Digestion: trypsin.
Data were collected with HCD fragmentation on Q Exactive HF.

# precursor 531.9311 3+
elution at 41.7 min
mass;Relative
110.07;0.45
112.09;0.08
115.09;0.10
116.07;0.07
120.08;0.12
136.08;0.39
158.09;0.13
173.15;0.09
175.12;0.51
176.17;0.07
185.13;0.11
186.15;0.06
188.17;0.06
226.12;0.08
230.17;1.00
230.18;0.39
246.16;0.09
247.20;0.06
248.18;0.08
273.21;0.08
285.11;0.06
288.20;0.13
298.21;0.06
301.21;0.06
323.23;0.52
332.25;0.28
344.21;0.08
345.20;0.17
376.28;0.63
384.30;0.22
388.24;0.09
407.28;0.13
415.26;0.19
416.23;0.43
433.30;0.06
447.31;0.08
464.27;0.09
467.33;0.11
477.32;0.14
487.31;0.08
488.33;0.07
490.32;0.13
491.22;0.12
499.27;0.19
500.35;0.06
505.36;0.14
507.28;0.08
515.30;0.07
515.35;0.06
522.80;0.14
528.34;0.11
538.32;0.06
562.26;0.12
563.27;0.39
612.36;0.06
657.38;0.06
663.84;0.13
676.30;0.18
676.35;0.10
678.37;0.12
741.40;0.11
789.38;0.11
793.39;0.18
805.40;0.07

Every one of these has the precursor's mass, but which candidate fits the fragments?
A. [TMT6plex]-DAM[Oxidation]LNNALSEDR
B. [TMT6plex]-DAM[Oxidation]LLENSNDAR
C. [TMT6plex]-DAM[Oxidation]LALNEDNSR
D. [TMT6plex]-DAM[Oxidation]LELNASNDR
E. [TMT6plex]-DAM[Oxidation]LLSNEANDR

Option D, [TMT6plex]-DAM[Oxidation]LELNASNDR. A count of matched b and y ions gives 5 for A, 8 for B, 6 for C, 10 for D and 5 for E.

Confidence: 99%
Explained peaks: y1 175.12 | y4 491.22 | y5 562.26 | y6 676.30 | y7 789.38 | b1 345.20 | b2 416.23 | b3 563.27 | b4 676.35 | b5 805.40 | y1-NH3 158.09 | b3-CH4SO 499.27 | b4-CH4SO 612.36 | b5-CH4SO 741.40 | a2 388.24 | R-NH3 immonium 112.09 | intact tag 230.17